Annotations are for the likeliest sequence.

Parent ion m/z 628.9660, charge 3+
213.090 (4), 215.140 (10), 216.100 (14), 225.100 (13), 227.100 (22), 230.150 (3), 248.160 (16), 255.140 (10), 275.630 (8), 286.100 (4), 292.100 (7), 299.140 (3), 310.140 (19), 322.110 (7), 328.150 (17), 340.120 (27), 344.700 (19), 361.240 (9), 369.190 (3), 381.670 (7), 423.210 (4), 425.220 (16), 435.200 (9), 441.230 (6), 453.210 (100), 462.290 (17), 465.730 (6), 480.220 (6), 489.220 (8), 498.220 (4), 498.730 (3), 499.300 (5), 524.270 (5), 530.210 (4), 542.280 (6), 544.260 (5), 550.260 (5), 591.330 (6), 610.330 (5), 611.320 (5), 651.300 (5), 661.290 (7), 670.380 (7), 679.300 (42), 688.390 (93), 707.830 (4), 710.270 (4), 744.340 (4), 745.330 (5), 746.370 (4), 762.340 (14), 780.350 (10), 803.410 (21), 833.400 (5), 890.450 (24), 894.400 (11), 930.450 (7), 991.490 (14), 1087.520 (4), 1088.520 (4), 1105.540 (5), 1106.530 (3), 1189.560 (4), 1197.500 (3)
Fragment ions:
215.14	TL internal
225.10	b2
227.10	PE internal
230.15	y2-H2O
248.16	y2
275.63	b5++
310.14	PET-H2O internal
322.11	b3-H2O
328.15	PET internal
340.12	b3
344.70	y6++
361.24	y3
381.67	b7-H2O++
435.20	b4-H2O
441.23	LPET internal
453.21	b4
462.29	y4
489.22	b9-H2O++
498.22	b9++
542.28	PETLT internal
544.26	y10-H2O++
550.26	b5
591.33	y5
661.29	b6-H2O
670.38	y6-H2O
679.30	b6
688.39	y6
707.83	y13-H2O++
762.34	b7-H2O
780.35	b7
803.41	y7
890.45	y8
894.40	b8
991.49	y9
1087.52	y10-H2O
1088.52	y10-NH3
1105.54	y10
1189.56	y11-NH3
1197.50	b11
Proposed peptides:
1) HSDLPETNTSDPETLTK 0.99
PTMs: none
Chemical formula: C78H125N21O33
Calculated mass: 1883.8749 Da
Explained intensity: 81%
Cleavages seen: 14 of 16
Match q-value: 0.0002

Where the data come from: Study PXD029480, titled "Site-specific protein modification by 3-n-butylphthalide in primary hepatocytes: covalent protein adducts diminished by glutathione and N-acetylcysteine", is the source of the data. The origin of the sample is Rattus norvegicus. The sample was digested using trypsin. The experiment used Q Exactive HF-X as its mass spectrometer.